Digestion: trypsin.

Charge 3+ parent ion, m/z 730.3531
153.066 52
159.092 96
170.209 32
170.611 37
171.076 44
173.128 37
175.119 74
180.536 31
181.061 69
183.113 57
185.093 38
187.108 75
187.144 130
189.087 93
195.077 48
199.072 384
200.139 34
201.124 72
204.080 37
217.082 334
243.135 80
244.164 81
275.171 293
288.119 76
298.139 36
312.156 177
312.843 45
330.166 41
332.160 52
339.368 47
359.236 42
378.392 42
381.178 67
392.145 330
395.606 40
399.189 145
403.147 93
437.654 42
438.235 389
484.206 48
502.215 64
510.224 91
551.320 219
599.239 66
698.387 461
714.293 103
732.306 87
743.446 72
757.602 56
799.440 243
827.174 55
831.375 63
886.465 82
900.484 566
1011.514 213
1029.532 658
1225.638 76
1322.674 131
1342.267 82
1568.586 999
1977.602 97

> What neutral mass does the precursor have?
2188.037 Da [(m/z − 1.00728) × 3].

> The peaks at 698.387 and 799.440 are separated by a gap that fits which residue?
They sit 101.053 apart, and that matches threonine (T) (residue mass 101.048).

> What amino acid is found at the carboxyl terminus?
That is lysine (K).

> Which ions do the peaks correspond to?
275.171 -> y3 +GAK, 438.235 -> y4 +Y, 551.320 -> y5 +L, 698.387 -> y6 +F, 799.440 -> y7 +T, 900.484 -> y8 +T, 1029.532 -> y9 +E, 217.082 -> b2 +ES, 330.166 -> b3 +L, 732.306 -> b7, 831.375 -> b8 +V, 200.139 -> y2-H2O, 201.124 -> y2-NH3, 1011.514 -> y9-H2O, 1225.638 -> y11-H2O, 199.072 -> b2-H2O, 312.156 -> b3-H2O, 399.189 -> b4-H2O, 714.293 -> b7-H2O, 189.087 -> a2, 243.135 -> int. LE, 288.119 -> int. SEA, 403.147 -> int. SEAD

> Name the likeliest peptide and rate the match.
{"ESLSEADVDTLETTFLYGAK": "firm, 99%"}

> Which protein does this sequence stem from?
Signal recognition particle subunit SRP72 (SRP72, P49965), residues 543 to 562; it is shared, with other genes numbering 1.

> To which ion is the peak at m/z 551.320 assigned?
That's y5 at m/z 551.320, in other words the last 5 residues (LYGAK), charge 1+.

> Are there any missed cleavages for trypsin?
No.

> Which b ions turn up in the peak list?
b2, b3, b7 and b8.